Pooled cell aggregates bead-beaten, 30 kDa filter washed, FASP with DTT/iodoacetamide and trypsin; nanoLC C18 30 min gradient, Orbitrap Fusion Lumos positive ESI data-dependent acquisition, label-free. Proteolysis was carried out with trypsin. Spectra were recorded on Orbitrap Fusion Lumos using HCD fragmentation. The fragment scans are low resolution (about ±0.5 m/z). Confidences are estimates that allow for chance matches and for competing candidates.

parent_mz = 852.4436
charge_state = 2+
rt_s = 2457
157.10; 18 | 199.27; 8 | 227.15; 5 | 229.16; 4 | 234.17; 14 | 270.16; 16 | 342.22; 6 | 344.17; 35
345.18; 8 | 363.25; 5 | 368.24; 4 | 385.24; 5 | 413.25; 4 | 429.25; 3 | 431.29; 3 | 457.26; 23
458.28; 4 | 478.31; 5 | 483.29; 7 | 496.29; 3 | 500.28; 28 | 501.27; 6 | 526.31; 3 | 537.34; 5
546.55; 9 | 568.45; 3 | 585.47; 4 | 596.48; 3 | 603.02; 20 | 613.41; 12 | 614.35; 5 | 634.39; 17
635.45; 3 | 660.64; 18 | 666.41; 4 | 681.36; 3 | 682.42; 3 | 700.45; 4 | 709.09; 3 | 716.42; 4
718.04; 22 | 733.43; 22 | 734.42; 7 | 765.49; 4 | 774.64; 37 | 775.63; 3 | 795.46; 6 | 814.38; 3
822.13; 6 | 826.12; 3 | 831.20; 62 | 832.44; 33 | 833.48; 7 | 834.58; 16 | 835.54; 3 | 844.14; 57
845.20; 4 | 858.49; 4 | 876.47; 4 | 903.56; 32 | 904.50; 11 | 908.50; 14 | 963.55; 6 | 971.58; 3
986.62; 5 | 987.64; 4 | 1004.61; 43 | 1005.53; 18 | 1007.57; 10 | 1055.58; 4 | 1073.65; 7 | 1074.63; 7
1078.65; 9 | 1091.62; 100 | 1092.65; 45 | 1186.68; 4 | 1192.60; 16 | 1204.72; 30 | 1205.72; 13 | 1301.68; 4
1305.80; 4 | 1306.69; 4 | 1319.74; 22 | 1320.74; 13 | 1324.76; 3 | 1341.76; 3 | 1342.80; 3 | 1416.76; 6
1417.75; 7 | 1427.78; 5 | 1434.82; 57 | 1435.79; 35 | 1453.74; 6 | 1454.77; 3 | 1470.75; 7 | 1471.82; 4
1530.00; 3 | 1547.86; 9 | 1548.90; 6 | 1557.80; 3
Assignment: [Carbamyl]-LIDDLSTAVVRDESK, low
Observed mass: 1702.873 Da
Assigned peaks: y2+ = 234.17; y3+ = 363.25; y4+ = 478.31; y5+ = 634.39; y6+ = 733.43; y8+ = 903.56; y9+ = 1004.61; y10+ = 1091.62; y10++ = 546.55; y11+ = 1204.72; y11++ = 603.02; y12+ = 1319.74; y12++ = 660.64; y13+ = 1434.82; y13++ = 718.04; y14+ = 1547.86; y14++ = 774.64; b1+ = 157.10; b2+ = 270.16; b3+ = 385.24; b4+ = 500.28; b5+ = 613.41; b6+ = 700.45; b9+ = 971.58; b12+ = 1341.76; b13+ = 1470.75; b14+ = 1557.80; y6-NH3+ = 716.42; y9-H2O+ = 986.62; y10-H2O+ = 1073.65; y10-NH3+ = 1074.63; y11-H2O+ = 1186.68; y12-H2O+ = 1301.68; y13-H2O+ = 1416.76; y13-NH3+ = 1417.75; b6-H2O+ = 682.42; b12-NH3+ = 1324.76; b13-NH3+ = 1453.74; a5+ = 585.47; b4+ isotope = 501.27; b5+ isotope = 614.35; y5+ isotope = 635.45; y6+ isotope = 734.42; y8+ isotope = 904.50; y9+ isotope = 1005.53; y10+ isotope = 1092.65; y11+ isotope = 1205.72; y12+ isotope = 1320.74; b12+ isotope = 1342.80; y13+ isotope = 1435.79; b13-NH3+ isotope = 1454.77; b13+ isotope = 1471.82; y14+ isotope = 1548.90